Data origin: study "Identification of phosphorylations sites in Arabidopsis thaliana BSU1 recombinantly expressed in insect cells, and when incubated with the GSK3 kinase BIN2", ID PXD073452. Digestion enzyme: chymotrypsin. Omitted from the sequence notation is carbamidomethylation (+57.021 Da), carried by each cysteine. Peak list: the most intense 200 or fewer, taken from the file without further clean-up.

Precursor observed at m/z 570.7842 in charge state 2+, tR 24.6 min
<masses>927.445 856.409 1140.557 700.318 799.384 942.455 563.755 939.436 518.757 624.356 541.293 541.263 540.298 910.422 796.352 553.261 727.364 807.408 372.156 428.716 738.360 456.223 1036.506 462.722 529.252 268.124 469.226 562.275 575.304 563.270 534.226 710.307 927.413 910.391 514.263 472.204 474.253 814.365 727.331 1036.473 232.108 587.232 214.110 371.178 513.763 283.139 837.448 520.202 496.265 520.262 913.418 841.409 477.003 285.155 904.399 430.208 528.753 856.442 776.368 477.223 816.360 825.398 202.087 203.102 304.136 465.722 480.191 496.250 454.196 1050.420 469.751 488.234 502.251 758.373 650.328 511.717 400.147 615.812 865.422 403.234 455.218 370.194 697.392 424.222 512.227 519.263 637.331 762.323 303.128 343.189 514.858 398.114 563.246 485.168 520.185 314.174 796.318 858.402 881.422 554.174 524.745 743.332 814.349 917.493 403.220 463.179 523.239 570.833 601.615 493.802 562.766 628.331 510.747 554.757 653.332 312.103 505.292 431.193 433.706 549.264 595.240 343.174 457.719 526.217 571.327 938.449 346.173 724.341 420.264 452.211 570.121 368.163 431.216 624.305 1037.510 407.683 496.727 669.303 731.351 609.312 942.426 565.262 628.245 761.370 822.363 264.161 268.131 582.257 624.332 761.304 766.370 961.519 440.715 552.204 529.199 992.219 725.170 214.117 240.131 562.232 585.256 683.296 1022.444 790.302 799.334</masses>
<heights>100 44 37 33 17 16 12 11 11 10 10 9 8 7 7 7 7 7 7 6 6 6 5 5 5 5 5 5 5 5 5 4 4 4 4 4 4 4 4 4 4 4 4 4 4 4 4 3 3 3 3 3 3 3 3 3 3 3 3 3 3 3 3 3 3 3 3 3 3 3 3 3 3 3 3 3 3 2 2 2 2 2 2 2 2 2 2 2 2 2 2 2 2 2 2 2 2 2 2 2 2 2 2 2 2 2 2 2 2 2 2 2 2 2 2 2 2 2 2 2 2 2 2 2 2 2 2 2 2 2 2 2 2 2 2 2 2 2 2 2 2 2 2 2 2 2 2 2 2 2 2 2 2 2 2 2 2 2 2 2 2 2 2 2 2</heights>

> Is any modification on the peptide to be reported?
No, none.

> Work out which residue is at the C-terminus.
Leucine or isoleucine (L/I).

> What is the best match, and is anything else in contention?
NVAGVCHRDL
Match confidence: very strong

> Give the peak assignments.
- 927.445: y8
- 856.409: y7
- 1140.557: parent
- 700.318: y5
- 799.384: y6
- 540.298: y4
- 910.422: y8-NH3
- 428.716: y7 2+
- 562.275: parent-NH3 2+
- 514.263: y9 2+ M+1
- 513.763: y9 2+
- 285.155: b3
- 454.196: int. CHR
- 403.234: y3
- 455.218: y8-H2O 2+
- 424.222: b5-NH3
- 496.727: b9-NH3 2+
- 268.131: b3-NH3
- 214.117: b2
- 683.296: y5-NH3

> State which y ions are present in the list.
y3, y4, y5, y6, y7, y8 and y9.

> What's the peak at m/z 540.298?
The ion y4 gives the peak at m/z 540.298; it corresponds to the last 4 residues (HRDL), charge 1+.

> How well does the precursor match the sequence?
Theory gives m/z 570.7826; the error is then +2.9 ppm.

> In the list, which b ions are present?
b2 and b3.